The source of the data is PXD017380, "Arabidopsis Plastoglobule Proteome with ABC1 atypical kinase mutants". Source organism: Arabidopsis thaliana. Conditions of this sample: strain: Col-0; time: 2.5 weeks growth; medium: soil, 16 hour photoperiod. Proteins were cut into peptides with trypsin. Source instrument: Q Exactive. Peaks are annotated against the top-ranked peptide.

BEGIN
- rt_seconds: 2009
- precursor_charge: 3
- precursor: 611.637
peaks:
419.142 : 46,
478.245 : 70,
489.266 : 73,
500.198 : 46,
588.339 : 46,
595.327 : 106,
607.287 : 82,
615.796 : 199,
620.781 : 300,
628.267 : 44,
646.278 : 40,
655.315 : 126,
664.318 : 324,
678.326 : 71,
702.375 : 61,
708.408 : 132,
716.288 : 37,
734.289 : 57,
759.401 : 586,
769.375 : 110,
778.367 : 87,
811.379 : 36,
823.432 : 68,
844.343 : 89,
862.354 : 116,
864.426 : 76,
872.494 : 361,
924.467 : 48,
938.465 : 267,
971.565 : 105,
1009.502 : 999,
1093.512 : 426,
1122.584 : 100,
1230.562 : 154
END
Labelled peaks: y4 at 489.266, y5 at 588.339, y6 at 702.375, y7 at 759.401, y8 at 872.494, y9 at 971.565, b7 at 734.289, b8 at 862.354, b5-18 at 500.198, b7-18 at 716.288, b8-18 at 844.343, internal SDDT at 419.142
Candidates: {"DTVSDDTQVLGNVDVQK": 0.90}
Modifications: none | Theoretical neutral mass: 1831.8800 Da | Share of listed intensity explained: 30% | Observed mass: 1831.889 Da | Residues whose order the peaks leave open: D1-T7, D14-K17